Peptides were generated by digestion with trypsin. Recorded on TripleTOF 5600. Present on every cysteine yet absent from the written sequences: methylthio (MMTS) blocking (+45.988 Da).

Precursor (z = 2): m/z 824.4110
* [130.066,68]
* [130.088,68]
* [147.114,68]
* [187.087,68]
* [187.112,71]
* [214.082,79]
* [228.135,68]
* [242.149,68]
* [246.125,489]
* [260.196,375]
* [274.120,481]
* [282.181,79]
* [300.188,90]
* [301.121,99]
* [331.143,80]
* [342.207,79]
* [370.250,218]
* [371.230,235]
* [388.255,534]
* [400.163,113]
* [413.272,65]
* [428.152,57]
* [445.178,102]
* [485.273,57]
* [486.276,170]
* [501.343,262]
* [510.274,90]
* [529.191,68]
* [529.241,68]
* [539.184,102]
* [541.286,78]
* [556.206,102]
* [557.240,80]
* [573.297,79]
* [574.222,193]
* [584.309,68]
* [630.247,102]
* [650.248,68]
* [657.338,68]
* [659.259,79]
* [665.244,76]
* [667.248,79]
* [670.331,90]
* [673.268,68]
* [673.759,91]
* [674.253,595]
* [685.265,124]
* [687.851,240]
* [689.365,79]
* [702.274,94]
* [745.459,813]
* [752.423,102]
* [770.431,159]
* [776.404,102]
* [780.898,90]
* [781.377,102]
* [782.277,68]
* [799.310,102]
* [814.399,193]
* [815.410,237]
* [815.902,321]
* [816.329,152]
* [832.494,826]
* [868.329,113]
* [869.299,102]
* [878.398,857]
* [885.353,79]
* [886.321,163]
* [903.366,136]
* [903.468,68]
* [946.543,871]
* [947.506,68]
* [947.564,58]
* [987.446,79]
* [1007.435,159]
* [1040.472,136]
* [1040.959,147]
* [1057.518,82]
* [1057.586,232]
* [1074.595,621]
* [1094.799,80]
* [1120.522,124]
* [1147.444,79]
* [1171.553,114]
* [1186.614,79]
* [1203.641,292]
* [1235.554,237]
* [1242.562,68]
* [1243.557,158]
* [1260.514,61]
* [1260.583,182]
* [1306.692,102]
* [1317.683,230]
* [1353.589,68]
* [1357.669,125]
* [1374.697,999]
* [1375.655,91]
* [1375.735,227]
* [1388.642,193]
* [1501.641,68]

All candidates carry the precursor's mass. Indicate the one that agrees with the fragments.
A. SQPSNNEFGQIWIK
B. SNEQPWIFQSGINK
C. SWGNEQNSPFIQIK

C. Per candidate, the matched b and y ions number 4 for A, 3 for B and 22 for C.

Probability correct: 99%
Ions assigned: 1374.697 y12 | 946.543 y8 | 832.494 y7 | 745.459 y6 | 1074.595 y9 | 388.255 y3 | 246.125 a2 | 274.120 b2 | 260.196 y2 | 815.902 precursor-NH3²⁺ | 1203.641 y10 | 501.343 y4 | 687.851 y12²⁺ | 815.410 precursor-H2O²⁺ | 371.230 y3-NH3 | 1057.586 y9-NH3 | 1317.683 y11 | 370.250 y3-H2O | 574.222 b5 | 1388.642 b12 | 1260.583 b11 | 486.276 int PFIQ | 886.321 b8-NH3 | 1243.557 b11-NH3 | 816.329 b7 | 903.366 b8 | 1357.669 y12-NH3 | 685.265 b6-NH3 | 445.178 b4 | 556.206 b5-H2O | 799.310 b7-NH3 | 702.274 b6 | 780.898 y13²⁺ | 331.143 b3 | 885.353 b8-H2O | 1186.614 y10-NH3 | 130.088 y1-NH3 | 147.114 y1 | 242.149 int IQ | 1242.562 b11-H2O | 428.152 b4-NH3